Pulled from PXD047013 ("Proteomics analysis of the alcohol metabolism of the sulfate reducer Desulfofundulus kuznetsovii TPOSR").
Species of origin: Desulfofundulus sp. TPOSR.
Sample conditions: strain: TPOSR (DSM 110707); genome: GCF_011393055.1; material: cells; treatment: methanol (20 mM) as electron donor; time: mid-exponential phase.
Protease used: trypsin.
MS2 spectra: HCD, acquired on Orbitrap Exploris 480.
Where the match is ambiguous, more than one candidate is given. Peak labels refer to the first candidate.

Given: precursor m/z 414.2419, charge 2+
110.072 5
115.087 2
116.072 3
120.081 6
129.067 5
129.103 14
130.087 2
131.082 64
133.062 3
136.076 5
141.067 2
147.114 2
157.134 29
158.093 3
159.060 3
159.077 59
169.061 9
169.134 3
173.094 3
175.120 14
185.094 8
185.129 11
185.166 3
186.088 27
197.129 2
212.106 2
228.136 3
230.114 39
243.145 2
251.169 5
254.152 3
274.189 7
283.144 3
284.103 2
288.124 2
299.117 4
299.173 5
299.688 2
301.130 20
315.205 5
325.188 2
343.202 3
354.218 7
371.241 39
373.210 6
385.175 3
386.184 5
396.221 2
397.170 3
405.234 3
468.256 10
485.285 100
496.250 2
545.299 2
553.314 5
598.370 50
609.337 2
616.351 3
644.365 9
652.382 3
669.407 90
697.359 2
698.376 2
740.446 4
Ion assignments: 131.082 a2 | 141.067 b2-H2O | 157.134 internal-AI-CO | 158.093 y1-NH3 | 159.077 b2 | 169.134 internal-PV-CO | 175.120 y1 | 185.129 internal-AI | 197.129 internal-PV | 212.106 b3-H2O | 228.136 internal-IN | 230.114 b3 | 243.145 y4^2 | 274.189 y2 | 299.173 internal-AIN | 299.688 y5^2 | 315.205 a4 | 325.188 b4-H2O | 343.202 b4 | 354.218 y3-NH3 | 371.241 y3 | 405.234 p-H2O^2 | 468.256 y4-NH3 | 485.285 y4 | 598.370 y5 | 652.382 y6-NH3 | 669.407 y6 | 740.446 y7
Peptide call: SAAINPVR 99%
PTMs: none
Matched intensity: 75%
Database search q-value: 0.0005
Protein: Putative SAM-dependent methyltransferase (SAMN02745219_00447, A0A1M6BN23)
Protein positions: 197-204
Measured neutral mass: 826.469 Da